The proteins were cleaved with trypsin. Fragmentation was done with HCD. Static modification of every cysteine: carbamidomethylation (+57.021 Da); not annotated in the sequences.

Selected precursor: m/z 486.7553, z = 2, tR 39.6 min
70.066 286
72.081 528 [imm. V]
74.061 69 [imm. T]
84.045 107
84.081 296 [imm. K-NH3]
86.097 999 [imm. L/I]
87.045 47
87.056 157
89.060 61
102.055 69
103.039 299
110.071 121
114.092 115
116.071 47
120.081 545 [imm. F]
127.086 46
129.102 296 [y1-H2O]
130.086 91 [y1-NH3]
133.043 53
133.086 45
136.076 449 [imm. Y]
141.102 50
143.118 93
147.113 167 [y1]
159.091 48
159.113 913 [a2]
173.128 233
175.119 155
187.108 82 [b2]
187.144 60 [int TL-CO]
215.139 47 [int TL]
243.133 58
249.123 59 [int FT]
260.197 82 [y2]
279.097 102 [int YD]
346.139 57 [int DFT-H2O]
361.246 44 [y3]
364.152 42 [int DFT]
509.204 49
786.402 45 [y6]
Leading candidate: SVYDFTLK (confidence 0.95)
Mods: none | Monoisotopic mass: 971.4964 Da | Precursor mass error: -0.4 ppm | Share of listed intensity explained: 70% | Bond coverage: 4 of 7 | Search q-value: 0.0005 | Precursor neutral mass: 971.496 Da | Order taken from the database: S1-V2, Y3-F5